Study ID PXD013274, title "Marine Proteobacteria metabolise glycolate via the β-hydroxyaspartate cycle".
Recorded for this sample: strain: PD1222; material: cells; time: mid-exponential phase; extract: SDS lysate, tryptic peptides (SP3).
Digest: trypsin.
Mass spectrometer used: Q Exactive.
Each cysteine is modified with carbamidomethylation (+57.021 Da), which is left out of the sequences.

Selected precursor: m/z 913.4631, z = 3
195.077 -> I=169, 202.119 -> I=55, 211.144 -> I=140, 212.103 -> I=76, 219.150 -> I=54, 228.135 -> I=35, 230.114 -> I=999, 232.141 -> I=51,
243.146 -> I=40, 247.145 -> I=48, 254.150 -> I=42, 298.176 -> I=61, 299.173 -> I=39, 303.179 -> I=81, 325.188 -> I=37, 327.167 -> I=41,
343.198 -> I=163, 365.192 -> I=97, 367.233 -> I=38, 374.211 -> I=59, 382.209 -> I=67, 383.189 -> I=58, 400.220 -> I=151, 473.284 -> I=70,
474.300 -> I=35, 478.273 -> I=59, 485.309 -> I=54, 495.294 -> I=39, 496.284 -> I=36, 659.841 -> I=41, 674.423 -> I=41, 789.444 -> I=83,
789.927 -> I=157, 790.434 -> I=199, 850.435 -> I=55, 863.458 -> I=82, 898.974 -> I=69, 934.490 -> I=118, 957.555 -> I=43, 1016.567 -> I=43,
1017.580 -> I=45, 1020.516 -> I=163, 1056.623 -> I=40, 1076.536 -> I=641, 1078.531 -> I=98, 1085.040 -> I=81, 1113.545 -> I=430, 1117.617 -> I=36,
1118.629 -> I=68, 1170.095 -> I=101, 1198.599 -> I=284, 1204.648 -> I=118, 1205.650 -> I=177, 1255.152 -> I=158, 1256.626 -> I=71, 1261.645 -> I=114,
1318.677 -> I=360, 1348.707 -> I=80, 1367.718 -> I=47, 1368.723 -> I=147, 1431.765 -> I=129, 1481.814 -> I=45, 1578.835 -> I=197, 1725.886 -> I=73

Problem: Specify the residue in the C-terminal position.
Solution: Arginine, symbol R.

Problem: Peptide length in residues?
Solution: Peptide length = 27 residues.

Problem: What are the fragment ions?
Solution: 232.141 [y2], 303.179 [y3], 473.284 [y5], 850.435 [y8], 1076.536 [y10], 1204.648 [y11], 1261.645 [y12], 1318.677 [y13], 659.841 [y13++], 1431.765 [y14], 1578.835 [y15], 789.927 [y15++], 1725.886 [y16], 863.458 [y16++], 898.974 [y17++], 934.490 [y18++], 1020.516 [y20++], 1085.040 [y21++], 1113.545 [y22++], 1170.095 [y23++], 1198.599 [y24++], 1255.152 [y25++], 230.114 [b2], 343.198 [b3], 400.220 [b4], 212.103 [b2-H2O], 325.188 [b3-H2O], 382.209 [b4-H2O], 383.189 [b4-NH3], 495.294 [b5-H2O], 496.284 [b5-NH3], 202.119 [a2], 228.135 [internal GLG], 243.146 [internal GGK], 299.173 [internal QLG], 790.434 [y15++ 13C]

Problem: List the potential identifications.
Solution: TQLGLGEGDAAFFLGGKPETFEAVAGR
Estimated probability: 99%
Lower-ranked matches: none
Probably mixed in: VFPLYSTNIDSITVVR, 2+, precursor 912.49. Ions: 247.145 [b2], 474.300 [y4], 674.423 [y6], 789.444 [y7], 1117.617 [y10], 1367.718 [y12]